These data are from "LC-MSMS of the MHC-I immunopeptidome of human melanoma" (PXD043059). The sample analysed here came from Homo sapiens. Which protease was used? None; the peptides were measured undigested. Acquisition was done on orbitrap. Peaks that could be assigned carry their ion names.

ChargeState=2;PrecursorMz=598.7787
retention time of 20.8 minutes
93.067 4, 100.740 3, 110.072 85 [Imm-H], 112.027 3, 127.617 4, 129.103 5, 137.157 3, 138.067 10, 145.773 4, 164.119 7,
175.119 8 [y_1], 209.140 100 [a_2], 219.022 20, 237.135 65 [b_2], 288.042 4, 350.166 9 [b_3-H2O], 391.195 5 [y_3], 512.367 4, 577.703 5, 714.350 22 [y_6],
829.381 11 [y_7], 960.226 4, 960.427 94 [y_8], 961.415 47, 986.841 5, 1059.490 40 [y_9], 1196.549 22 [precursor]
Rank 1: HVMDSHVSER [99%]
Formula: C48H77N17O17S; Calculated mass: 1195.5404 Da; Mass error: +2.0 ppm; Intensity explained: 78%; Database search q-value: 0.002; Protein: Pleckstrin homology domain-containing family G member 3 (PLEKHG3, A1L390); Species: Homo sapiens; Order not shown by the fragments: S5-V7, S8-E9